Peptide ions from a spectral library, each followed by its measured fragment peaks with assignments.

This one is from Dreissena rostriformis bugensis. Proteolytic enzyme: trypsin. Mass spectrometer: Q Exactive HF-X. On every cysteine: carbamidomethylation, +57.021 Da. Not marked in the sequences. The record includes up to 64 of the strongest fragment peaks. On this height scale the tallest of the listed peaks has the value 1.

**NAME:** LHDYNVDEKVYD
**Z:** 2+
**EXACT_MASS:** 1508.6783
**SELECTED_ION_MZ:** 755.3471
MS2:
1259.544;0.05 (y10)
1203.567;0.07
1126.495;0.07 (y9-H2O)
1114.516;0.09 (b9)
1081.553;0.07
1003.449;0.07
1001.424;0.06
993.481;0.05
986.423;0.28 (b8)
963.434;0.18 (y8-H2O)
945.424;0.11
873.345;0.07
857.377;0.15 (b7)
848.415;0.10
746.841;0.05 (p-NH3 2+)
744.294;0.06
742.347;0.18 (b6)
691.349;0.11
653.316;0.05 (y5)
643.287;0.09 (b5)
629.270;0.06
598.284;0.05 (b10-H2O 2+)
550.756;0.13
542.243;0.06
541.751;0.06
529.238;0.08 (b4)
524.271;0.09 (y4)
492.211;0.10 (int. DYNV)
472.238;0.10 (int. VDEK)
410.282;0.05
393.141;0.09 (int. DYN)
373.168;0.05
366.178;0.30 (b3)
357.214;0.07 (int. EKV)
355.160;0.06
348.167;0.05 (b3-H2O)
301.523;0.06
297.108;0.21 (y2)
294.145;0.05
278.115;0.06 (int. YN)
258.146;0.09 (int. EK)
253.093;0.18 (int. HD)
251.150;0.77 (b2)
242.187;0.09
240.135;0.21 (int. EK-H2O)
235.145;0.12
234.124;0.27
223.156;0.22 (a2)
214.768;0.06
212.103;0.07
210.026;0.06
187.108;0.14
178.135;0.06
175.120;0.09
166.061;0.26
159.113;0.06
159.092;0.09
147.113;0.10
136.076;0.33 (Imm-Y)
130.087;0.05
129.113;0.05
129.102;1.00
110.072;0.31 (Imm-H)
102.055;0.05 (Imm-E)
Assignment confidence: confident, 99%

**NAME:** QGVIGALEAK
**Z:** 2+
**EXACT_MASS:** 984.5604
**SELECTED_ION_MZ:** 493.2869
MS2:
813.387;0.11
789.423;0.19
773.453;0.17
758.431;0.22
750.413;0.20 (b8-H2O)
714.320;0.61
701.419;0.40 (y7)
674.383;0.18
657.293;0.17
621.369;0.13 (b7-H2O)
595.367;0.17
588.334;1.00 (y6)
561.298;0.22
542.272;0.42
531.312;0.09 (y5)
508.288;0.23 (b6-H2O)
484.283;0.30 (p-H2O 2+)
482.284;0.19
460.279;0.14 (y4)
443.741;0.09
438.236;0.09 (b5-NH3)
379.210;0.13
371.191;0.14 (int. GALE)
353.219;0.11
351.686;0.12
347.193;0.15 (y3)
329.182;0.19 (y3-H2O)
285.156;0.31 (b3)
268.128;0.19 (b3-NH3)
267.144;0.17 (b3-H2O)
242.150;0.16 (int. IGA)
241.645;0.08
240.134;0.20
238.119;0.08
229.119;0.13
226.119;0.16
218.150;0.53 (y2)
213.160;0.32 (int. VI)
201.123;0.41 (y2-NH3)
200.139;0.08 (y2-H2O)
197.128;0.09
186.123;0.10
186.087;0.28 (b2)
185.165;0.41 (int. VI-CO)
175.119;0.29
173.128;0.17
172.071;0.56
169.097;0.12
169.060;0.08 (b2-NH3)
168.077;0.22 (b2-H2O)
158.092;0.12 (a2)
157.134;0.11
155.045;0.15
147.113;0.36 (y1)
141.102;0.09
136.076;0.44
130.086;0.20 (y1-NH3)
129.102;0.57 (y1-H2O)
127.050;0.15
120.081;0.36
116.071;0.09
110.071;0.18
102.055;0.10 (Imm-E)
101.071;0.15 (a1)
Assignment confidence: confident, 99%

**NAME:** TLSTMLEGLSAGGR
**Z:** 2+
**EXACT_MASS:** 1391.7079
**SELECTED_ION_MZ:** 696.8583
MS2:
1178.577;0.23 (y12)
1127.497;0.13
1091.551;0.08 (y11)
1056.464;0.08
991.520;0.05
990.504;0.10 (y10)
957.502;0.03
946.618;0.10
909.396;0.12
900.413;0.07
859.459;0.21 (y9)
847.551;1.00
794.368;0.12
753.347;0.05
750.493;0.05
746.380;0.27 (y8)
728.369;0.03 (y8-H2O)
617.336;0.28 (y7)
613.441;0.11
545.235;0.04
532.271;0.05
517.239;0.05
500.356;0.06
498.327;0.04
494.777;0.03
447.221;0.08
446.166;0.11
424.280;0.11
418.171;0.20
401.288;0.03
385.206;0.04 (b4-H2O)
375.753;0.11
367.198;0.04
318.145;0.09
314.134;0.05
302.114;0.09
296.198;0.03
288.203;0.22
284.159;0.03 (b3-H2O)
274.118;0.05
265.118;0.05
260.088;0.04
247.108;0.15
245.131;0.04
244.165;0.05
242.077;0.09
237.123;0.12
235.120;0.14
217.137;0.05
215.139;0.14 (b2)
201.124;0.17
197.128;0.05 (b2-H2O)
192.102;0.14
187.144;0.35 (a2)
175.119;0.17 (y1)
169.133;0.08
159.092;0.35
147.112;0.04
143.118;0.04
136.076;0.25
129.103;0.10
120.081;0.20
110.072;0.09
101.071;0.06
Assignment confidence: confident, 99%